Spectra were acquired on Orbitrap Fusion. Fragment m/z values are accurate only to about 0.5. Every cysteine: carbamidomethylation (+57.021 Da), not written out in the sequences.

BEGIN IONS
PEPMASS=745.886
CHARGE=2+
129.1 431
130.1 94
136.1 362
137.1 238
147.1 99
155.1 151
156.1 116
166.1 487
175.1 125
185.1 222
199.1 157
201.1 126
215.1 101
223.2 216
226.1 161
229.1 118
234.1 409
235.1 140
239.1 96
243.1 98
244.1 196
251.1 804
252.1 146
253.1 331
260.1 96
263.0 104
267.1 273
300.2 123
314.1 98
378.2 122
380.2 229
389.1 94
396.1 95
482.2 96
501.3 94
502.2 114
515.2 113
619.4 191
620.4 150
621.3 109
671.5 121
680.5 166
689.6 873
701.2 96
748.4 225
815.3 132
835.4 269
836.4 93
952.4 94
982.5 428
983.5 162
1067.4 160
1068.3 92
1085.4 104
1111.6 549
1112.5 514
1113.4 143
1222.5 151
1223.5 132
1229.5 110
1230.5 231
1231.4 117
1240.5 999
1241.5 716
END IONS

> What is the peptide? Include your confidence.
IHEEFSEHALLR[+10.0083]
Confidence: 99%

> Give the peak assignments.
185.1 y1, 223.2 a2, 251.1 b2, 380.2 b3, 482.2 y4, 619.4 y5, 689.6 y11++, 748.4 y6, 835.4 y7, 836.4 y7 iso1, 982.5 y8, 983.5 y8 iso1, 1111.6 y9, 1240.5 y10, 1241.5 y10 iso1

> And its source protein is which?
Exosome complex exonuclease RRP44 (DIS3, Q9Y2L1), residues 678 to 689.

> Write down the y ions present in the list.
y1, y4, y5, y6, y7, y8, y9, y10 and y11.